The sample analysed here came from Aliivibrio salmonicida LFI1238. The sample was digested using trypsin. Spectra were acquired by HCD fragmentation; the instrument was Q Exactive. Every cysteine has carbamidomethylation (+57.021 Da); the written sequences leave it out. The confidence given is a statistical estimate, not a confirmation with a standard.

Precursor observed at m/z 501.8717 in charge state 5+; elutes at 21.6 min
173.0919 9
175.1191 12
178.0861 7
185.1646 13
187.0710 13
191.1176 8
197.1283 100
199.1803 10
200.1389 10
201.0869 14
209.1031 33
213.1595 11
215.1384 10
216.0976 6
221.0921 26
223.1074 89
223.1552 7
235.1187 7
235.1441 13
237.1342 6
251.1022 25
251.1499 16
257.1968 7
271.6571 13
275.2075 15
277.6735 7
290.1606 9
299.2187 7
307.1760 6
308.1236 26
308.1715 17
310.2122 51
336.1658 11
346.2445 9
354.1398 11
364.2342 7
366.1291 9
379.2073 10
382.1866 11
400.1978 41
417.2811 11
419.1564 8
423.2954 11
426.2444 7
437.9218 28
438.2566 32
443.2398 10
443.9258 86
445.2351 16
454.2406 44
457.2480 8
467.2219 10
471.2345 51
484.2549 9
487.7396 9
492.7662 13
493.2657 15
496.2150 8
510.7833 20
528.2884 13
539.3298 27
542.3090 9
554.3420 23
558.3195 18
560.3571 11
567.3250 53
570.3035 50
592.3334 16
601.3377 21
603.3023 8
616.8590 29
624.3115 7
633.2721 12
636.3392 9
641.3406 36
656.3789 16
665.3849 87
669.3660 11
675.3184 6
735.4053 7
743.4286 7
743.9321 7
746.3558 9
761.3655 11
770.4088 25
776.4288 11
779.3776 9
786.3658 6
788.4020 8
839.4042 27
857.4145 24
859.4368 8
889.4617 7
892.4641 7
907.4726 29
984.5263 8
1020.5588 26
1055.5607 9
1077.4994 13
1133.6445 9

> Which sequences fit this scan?
#1 YVHAVAESYGVPVILHTDHAAKK (0.99)

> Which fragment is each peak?
275.2075: y2, 346.2445: y3, 417.2811: y4, 554.3420: y5, 277.6735: y5(2+), 669.3660: y6, 770.4088: y7, 907.4726: y8, 454.2406: y8(2+), 1020.5588: y9, 510.7833: y9(2+), 1133.6445: y10, 567.3250: y10(2+), 616.8590: y11(2+), 665.3849: y12(2+), 443.9258: y12(3+), 743.4286: y14(2+), 400.1978: b3, 471.2345: b4, 570.3035: b5, 641.3406: b6, 857.4145: b8, 1077.4994: b10, 257.1968: y2-H2O, 889.4617: y8-H2O, 445.2351: y8-H2O(2+), 558.3195: y10-H2O(2+), 656.3789: y12-H2O(2+), 382.1866: b3-H2O, 839.4042: b8-H2O, 235.1441: a2, 443.2398: a4, 542.3090: a5, 173.0919: int. AE-CO, 185.1646: int. VI-CO, 197.1283: int. VP, 200.1389: int. AK, 201.0869: int. AE, 209.1031: int. HA, 213.1595: int. VI, 221.0921: int. YG, 223.1074: int. SY-CO, 223.1552: int. LH-CO, 237.1342: int. VH, 251.1022: int. SY, 251.1499: int. LH, 308.1236: int. SYG, 308.1715: int. VHA, 310.2122: int. PVI, 354.1398: int. HTD, 364.2342: int. ILH, 379.2073: int. HAVA, 423.2954: int. PVIL, 467.2219: int. LHTD, 560.3571: int. PVILH, 743.9321: y14(2+) iso1